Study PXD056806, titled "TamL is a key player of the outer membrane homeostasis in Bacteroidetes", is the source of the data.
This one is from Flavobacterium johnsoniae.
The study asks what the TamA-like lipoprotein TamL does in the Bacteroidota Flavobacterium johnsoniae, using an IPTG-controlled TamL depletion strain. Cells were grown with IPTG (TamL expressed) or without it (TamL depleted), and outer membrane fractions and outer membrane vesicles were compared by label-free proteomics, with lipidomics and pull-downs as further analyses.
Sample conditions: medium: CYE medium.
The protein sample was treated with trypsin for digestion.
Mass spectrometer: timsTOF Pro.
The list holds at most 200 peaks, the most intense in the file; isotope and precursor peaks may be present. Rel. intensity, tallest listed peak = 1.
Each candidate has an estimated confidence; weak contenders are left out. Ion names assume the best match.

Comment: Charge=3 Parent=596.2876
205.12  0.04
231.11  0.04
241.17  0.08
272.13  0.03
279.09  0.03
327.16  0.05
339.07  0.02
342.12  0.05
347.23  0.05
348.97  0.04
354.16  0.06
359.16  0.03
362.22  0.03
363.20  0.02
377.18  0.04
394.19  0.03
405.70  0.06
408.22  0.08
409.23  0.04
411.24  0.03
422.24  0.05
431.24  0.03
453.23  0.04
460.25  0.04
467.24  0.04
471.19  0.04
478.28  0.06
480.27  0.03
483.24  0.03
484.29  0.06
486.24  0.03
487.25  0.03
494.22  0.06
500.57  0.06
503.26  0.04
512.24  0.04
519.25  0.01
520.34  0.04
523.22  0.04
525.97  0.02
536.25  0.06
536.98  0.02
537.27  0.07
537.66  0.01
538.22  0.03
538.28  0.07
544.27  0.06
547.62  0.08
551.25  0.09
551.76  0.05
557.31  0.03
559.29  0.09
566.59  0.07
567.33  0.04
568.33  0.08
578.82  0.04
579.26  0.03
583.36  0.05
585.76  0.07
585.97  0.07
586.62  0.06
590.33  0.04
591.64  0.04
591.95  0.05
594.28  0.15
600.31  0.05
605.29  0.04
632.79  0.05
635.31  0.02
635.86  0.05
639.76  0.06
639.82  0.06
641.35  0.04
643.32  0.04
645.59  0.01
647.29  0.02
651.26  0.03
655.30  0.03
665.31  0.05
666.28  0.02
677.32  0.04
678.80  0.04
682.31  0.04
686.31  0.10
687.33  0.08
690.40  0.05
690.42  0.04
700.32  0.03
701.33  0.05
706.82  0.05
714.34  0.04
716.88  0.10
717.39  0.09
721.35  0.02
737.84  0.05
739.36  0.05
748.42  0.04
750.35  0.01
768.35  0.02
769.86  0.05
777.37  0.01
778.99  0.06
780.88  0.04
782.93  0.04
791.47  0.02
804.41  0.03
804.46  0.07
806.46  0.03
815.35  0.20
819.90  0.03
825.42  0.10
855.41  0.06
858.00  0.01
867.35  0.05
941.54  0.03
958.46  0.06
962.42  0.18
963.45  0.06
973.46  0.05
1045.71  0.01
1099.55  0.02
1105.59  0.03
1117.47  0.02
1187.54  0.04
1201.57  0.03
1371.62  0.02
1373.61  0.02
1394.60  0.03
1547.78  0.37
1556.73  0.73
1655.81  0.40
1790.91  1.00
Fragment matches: 408.22: y3, 537.27: y4, 700.32: y5, 815.35: y6, 962.42: y7, 1187.54: y9, 594.28: y9++, 1371.62: y11, 686.31: y11++, 750.35: y12++, 1556.73: y13, 1655.81: y14, 600.31: b6, 825.42: b8, 544.27: b10++, 519.25: y4-H2O, 682.31: y5-H2O, 585.76: y9-NH3++, 769.86: y13-H2O++, 819.90: y14-NH3++, 409.23: y3 13C
Likeliest peptide: MVGKPSPQFDYENFK (confident, 99%)
Formula: C82H119N19O24S; Theoretical neutral mass: 1785.8396 Da; Error: +0.8 ppm; Intensity explained: 29%; From protein: Thiol-disulfide isomerase or thioredoxin (SAMN05444388_101701, A0A1M5H5D7); Protein's organism: Flavobacterium johnsoniae; Observed mass: 1785.841 Da